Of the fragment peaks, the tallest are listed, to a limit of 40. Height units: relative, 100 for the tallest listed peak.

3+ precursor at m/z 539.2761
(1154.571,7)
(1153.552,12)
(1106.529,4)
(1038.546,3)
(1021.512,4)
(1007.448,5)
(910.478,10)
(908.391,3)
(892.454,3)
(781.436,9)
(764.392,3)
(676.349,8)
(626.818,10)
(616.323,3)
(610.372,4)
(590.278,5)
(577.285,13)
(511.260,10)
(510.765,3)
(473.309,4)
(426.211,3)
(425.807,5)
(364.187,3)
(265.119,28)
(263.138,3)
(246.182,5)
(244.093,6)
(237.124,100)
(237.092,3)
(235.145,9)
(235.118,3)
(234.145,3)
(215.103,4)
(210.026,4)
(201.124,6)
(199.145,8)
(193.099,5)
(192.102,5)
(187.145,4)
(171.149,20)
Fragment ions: 171.15 (int(VV-CO)), 199.15 (int(VV)), 215.10 (int(VD)), 235.15 (int(YV-CO)), 237.12 (a(2)), 244.09 (int(DQ)), 246.18 (y(2)), 263.14 (int(YV)), 265.12 (b(2)), 364.19 (b(3)), 473.31 (y(4)), 510.77 (y(9)-H2O(2+)), 511.26 (y(9)-NH3(2+)), 577.29 (y(10)(2+)), 610.37 (y(5)), 626.82 (y(11)(2+)), 676.35 (y(12)(2+)), 781.44 (y(7)), 892.45 (y(8)-H2O), 910.48 (y(8)), 1021.51 (y(9)-NH3), 1038.55 (y(9)), 1153.55 (y(10))
What it could be:
#1 TYVVDQEGNHNLVK | 99%
Modifications: none
Elemental formula: C70H110N20O24
Mass error: +3.9 ppm
Backbone bonds with an ion: 9 of 13
Observed mass: 1614.806 Da
Stretches of unproven order: T1-Y2, G8-N9, N11-L12, V13-K14

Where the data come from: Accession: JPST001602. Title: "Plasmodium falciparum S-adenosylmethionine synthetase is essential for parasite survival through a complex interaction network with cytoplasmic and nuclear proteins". Conditions of this sample: organism: Plasmodium falciparum; strain: NF54; extract: streptavidin pull-down of biotinylated proteins; method: nanoLC-MS/MS Orbitrap Exploris 480 DDA positive mode. Digested with trypsin. Precursors were fragmented using HCD.